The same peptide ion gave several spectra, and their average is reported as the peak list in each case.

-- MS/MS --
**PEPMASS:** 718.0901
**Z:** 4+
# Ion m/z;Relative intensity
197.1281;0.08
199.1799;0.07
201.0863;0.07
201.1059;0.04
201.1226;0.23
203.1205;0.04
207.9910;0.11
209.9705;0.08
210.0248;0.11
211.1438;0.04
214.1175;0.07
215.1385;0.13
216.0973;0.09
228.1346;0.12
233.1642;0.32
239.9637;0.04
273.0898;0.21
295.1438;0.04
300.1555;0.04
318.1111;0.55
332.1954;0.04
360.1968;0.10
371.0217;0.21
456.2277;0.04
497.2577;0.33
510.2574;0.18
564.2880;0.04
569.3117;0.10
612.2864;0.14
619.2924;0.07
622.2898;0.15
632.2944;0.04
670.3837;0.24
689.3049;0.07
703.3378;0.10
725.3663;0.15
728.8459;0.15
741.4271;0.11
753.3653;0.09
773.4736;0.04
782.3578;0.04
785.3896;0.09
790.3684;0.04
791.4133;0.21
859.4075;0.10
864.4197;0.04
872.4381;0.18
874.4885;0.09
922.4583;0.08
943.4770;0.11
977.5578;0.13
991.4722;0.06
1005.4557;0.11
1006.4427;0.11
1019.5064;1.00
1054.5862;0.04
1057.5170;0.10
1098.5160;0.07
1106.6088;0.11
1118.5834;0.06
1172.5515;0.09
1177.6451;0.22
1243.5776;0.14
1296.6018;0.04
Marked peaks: 360.1968 = y3 +GQR | 497.2577 = y4 +H | 612.2864 = y5 +D | 725.3663 = y6 +L | 872.4381 = y7 +F | 943.4770 = y8 +A | 1057.5170 = y9 +N | 1172.5515 = y10 +D | 1243.5776 = y11 +A | 622.2898 = y11++ | 859.4075 = y15++ | 689.3049 = b7 | 790.3684 = b8 +T | 1005.4557 = b10 +SQ | 332.1954 = int AFL | 1006.4427 = b10 isotope
Possible sequences: {"TADKDSATSQFFIN[Deamidated]VADNAFLDHGQR": 0.90, "TADKDSATSQ[Deamidated]FFINVADNAFLDHGQR": 0.05}
The peaks do not settle the modification site.
Mods: deamidation on N14 | Molecular formula: C124H185N35O44 | Explained intensity: 24% | From protein: Peptidyl-prolyl cis-trans isomerase A (ppiA, P0AFL3) | Location: 117-142 | Species: Escherichia coli | Order not shown by the fragments: T1-A7, S9-Q10, F12-V15, G24-R26

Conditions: Biological source: Escherichia coli. Fragmented by HCD.